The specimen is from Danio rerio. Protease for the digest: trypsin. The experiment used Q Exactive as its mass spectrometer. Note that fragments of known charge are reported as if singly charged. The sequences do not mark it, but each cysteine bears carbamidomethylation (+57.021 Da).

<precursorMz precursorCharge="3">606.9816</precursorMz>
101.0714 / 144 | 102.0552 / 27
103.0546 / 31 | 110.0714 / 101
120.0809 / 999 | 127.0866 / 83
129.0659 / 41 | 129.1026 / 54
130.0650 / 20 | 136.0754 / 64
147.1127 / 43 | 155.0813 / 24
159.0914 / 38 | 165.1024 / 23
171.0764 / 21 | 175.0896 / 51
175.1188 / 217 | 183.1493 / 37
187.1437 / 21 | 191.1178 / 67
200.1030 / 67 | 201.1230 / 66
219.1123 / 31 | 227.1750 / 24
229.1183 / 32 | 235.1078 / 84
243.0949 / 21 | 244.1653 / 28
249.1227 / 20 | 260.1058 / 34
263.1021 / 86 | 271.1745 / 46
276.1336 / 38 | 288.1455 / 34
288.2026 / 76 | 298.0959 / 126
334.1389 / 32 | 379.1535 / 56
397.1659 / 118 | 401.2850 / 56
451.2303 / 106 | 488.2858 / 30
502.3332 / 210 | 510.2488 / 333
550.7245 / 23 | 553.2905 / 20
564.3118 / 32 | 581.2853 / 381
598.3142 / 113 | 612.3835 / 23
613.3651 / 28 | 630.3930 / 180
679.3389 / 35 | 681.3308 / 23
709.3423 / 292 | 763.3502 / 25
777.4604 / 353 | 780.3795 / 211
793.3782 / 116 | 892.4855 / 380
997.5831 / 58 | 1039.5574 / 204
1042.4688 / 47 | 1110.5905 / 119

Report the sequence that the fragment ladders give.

Given a precursor m/z of 606.9816 and a charge of 3+, the neutral mass equals 1817.923 Da.

From the C-terminus, the y series, with water plus one proton (19.018) as its origin:
y1 175.1188: +156.1010 = R
y2 288.2026: +113.0838 = L/I
y3 401.2850: +113.0824 = L/I
y4 502.3332: +101.0482 = T
y5 630.3930: +128.0598 = Q
y6 777.4604: +147.0674 = F
y7 892.4855: +115.0251 = D
y8 1039.5574: +147.0719 = F
y9 1110.5905: +71.0331 = A
Remaining mass between the last y ion and MH+: 708.34 = an open gap

Stepping through the b ions from the N-terminus, beginning from a proton (1.007):
b2 298.0959: +297.0886 = a gap (could be C(+57.02) + H, in either order)
b3 397.1659: +99.0700 = V
b4 510.2488: +113.0829 = L/I
b5 581.2853: +71.0365 = A
b6 709.3423: +128.0570 = Q
b7 780.3795: +71.0372 = A
b9 1042.4688: +262.0893 = a gap (could be D + F, or M + M, in either order)

These steps get as far as {297.0886}VLAQAFDFQTLLR, leaving the gaps open. Leu and Ile weigh the same, so both are written L.

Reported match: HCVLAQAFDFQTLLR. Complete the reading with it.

297.0886 = HC[Carbamidomethyl] (calculated 297.090)
The peptide's calculated mass is 1817.925 Da.

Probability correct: 0.99
Interpreted peaks: 175.1188 y1 | 288.2026 y2 | 401.2850 y3 | 502.3332 y4 | 630.3930 y5 | 777.4604 y6 | 892.4855 y7 | 1039.5574 y8 | 1110.5905 y9 | 298.0959 b2 | 397.1659 b3 | 510.2488 b4 | 581.2853 b5 | 709.3423 b6 | 780.3795 b7 | 1042.4688 b9 | 271.1745 y2-NH3 | 612.3835 y5-H2O | 613.3651 y5-NH3 | 379.1535 b3-H2O | 763.3502 b7-NH3 | 553.2905 a5 | 191.1178 internal AF-CO | 200.1030 internal AQ | 219.1123 internal AF | 227.1750 internal LL | 235.1078 internal FD-CO | 260.1058 internal CV | 263.1021 internal FD | 276.1336 internal FQ | 334.1389 internal AFD | 101.0714 imm. Q | 110.0714 imm. H | 120.0809 imm. F